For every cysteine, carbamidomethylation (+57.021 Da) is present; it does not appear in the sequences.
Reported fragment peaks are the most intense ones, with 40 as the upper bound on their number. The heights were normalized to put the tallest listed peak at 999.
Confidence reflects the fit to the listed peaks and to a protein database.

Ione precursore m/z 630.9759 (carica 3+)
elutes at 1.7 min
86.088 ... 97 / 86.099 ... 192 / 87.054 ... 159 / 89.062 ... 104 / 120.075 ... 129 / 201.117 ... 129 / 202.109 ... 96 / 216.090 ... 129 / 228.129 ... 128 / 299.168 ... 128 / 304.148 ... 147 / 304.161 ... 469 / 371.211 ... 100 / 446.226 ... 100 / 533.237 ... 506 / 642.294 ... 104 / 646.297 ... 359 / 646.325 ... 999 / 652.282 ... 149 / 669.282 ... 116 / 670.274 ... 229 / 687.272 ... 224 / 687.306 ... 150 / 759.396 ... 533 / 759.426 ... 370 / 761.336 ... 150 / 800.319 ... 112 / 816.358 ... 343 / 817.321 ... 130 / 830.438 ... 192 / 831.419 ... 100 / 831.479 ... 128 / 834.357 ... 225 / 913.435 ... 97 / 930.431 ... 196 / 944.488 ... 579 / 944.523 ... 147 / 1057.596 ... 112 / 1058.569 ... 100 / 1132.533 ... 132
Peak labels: y2 = 304.161; y4 = 533.237; y5 = 646.325; y6 = 759.396; y7 = 830.438; y8 = 944.488; b6 = 687.306; b7 = 834.357; b10 = 1132.533; b6-H2O = 669.282; b6-NH3 = 670.274; b7-H2O = 816.358; b7-NH3 = 817.321; b8-NH3 = 930.431; a1 = 87.054; L/I immonium = 86.099
Candidate: NTDENLFLNALLNDER, probability 0.99
PTMs: none; Theoretical neutral mass: 1889.9119 Da; Intensity explained: 60%; Cleavages seen: 8 of 15; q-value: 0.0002; From protein: Adenylosuccinate lyase (purB, P56468); Order not shown by the fragments: N1-L6, N13-D14, E15-R16

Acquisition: Conditions of this sample: organism: Helicobacter pylori. The proteins underwent trypsin digestion.